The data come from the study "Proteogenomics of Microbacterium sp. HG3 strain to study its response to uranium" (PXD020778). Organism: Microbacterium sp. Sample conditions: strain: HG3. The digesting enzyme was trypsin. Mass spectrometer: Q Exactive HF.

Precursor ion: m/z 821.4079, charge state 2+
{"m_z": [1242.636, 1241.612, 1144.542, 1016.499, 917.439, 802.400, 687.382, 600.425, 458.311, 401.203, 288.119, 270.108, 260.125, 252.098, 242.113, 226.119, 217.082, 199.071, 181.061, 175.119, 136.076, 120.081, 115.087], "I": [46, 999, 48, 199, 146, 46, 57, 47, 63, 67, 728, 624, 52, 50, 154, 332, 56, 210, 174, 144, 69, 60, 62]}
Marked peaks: 175.119 is y1, 458.311 is y4, 687.382 is y6, 802.400 is y7, 917.439 is y8, 1016.499 is y9, 1241.612 is y11, 217.082 is b2, 288.119 is b3, 401.203 is b4, 199.071 is b2-18, 270.108 is b3-18, 260.125 is a3, 226.119 is internal-PQ
ID: (ac)-SSALPQVDDNDLVAR (very strong)
Theoretical neutral mass: 1640.8006 Da
Error: +0.4 ppm
Cleavages seen: 9 of 14
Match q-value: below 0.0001
Observed mass: 1640.801 Da
Order not fixed by the main ion series: S1-S2, P5-Q6, N10-D11, L12-A14